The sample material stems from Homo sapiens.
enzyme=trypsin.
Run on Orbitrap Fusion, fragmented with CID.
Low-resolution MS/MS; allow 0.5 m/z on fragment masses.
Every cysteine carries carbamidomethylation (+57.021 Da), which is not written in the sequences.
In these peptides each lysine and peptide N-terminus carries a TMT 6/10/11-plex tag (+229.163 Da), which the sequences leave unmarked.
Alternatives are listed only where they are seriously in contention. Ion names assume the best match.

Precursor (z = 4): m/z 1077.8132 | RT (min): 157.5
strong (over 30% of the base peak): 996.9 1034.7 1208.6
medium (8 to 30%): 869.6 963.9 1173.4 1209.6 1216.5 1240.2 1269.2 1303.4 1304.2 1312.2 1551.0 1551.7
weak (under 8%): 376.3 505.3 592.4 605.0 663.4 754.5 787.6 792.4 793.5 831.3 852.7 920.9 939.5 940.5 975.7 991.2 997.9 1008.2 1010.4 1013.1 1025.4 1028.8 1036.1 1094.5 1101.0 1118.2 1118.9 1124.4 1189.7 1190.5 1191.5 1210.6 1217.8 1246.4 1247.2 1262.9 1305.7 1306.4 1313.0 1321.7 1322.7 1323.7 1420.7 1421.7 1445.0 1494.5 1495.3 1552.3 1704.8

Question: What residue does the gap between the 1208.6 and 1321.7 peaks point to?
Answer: They sit 113.1 apart, and that matches leucine or isoleucine (L/I) (residue mass 113.1).

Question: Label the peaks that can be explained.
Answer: y1 at 376.3, y2 at 505.3, y3 at 592.4, y9++ at 605.0, y4 at 663.4, y5 at 792.4, y5 isotope at 793.5, y14++ at 852.7, b21+++ at 869.6, y6 at 939.5, y6 isotope at 940.5, b24+++ at 963.9, b25+++ at 996.9, b16++ at 1008.2, y8-NH3 at 1094.5, b30+++ at 1173.4, b19++ at 1189.7, y9-H2O at 1190.5, y9-H2O isotope at 1191.5, y9 at 1208.6, y9 isotope at 1209.6, b20++ at 1246.4, b21++ at 1303.4, y10 at 1321.7, y10 isotope at 1322.7, b25++ at 1494.5, b26++ at 1551.0

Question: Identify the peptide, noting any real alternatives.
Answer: LGTIRPSSSVM(ox)NM(ox)HEIYTVLNPGEVLPTAFEASEK [almost certain, 98%]

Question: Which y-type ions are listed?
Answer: y1, y2, y3, y4, y5, y6, y9, y10 and y14.

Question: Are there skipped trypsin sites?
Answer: No site was missed.

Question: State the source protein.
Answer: Tubulointerstitial nephritis antigen-like (TINAGL1, Q9GZM7), residues 178 to 212.

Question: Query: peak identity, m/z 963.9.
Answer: Peak m/z 963.9 -> b24+++: the first 24 residues (LGTIRPSSSVMNMHEIYTVLNPGE), charge 3+.